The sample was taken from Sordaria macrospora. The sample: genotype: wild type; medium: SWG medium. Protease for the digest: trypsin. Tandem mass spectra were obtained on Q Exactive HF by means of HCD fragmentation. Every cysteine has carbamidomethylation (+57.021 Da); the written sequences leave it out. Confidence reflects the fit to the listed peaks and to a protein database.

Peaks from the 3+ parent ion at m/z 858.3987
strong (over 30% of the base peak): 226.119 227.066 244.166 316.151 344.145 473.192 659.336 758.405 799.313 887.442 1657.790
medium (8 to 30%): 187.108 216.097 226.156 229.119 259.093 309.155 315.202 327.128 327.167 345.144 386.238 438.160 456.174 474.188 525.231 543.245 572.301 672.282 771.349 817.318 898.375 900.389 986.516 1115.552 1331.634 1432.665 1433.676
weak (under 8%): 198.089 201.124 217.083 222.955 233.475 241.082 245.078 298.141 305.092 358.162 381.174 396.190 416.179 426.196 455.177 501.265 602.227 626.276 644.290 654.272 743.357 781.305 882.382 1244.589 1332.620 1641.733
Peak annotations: 244.166 y2 | 315.202 y3 | 386.238 y4 | 501.265 y5 | 572.301 y6 | 659.336 y7 | 758.405 y8 | 887.442 y9 | 986.516 y10 | 1115.552 y11 | 1244.589 y12 | 1331.634 y13 | 1432.665 y14 | 1657.790 y16 | 245.078 b2 | 344.145 b3 | 473.192 b4 | 602.227 b5 | 817.318 b7 | 226.156 y2-H2O | 227.066 b2-H2O | 455.177 b4-H2O | 799.313 b7-H2O | 898.375 b8-H2O | 217.083 a2 | 316.151 a3 | 187.108 internal VS | 201.124 internal TV | 216.097 internal NT | 226.119 internal PQ | 229.119 internal VE | 241.082 internal EE-H2O | 259.093 internal EE | 309.155 internal PQT-H2O | 327.167 internal PQT | 358.162 internal VEE | 672.282 internal PQTSEE | 1433.676 y14 13C
Proposed peptide: [+42.0106]-SDVEENTVPQTSEEVEVSADAAPK (firm)
PTMs: acetylation on the N-terminus | Elemental formula: C106H169N27O47 | Precursor error: +3.1 ppm | Explained intensity: 82% | From protein: 40S ribosomal protein S12 (SMACR_02194, A0A8S8ZUY9) | Protein positions: 2-25 | Measured neutral mass: 2572.174 Da | Stretches of unproven order: S1-D2, N6-T7, P9-Q10, P23-K24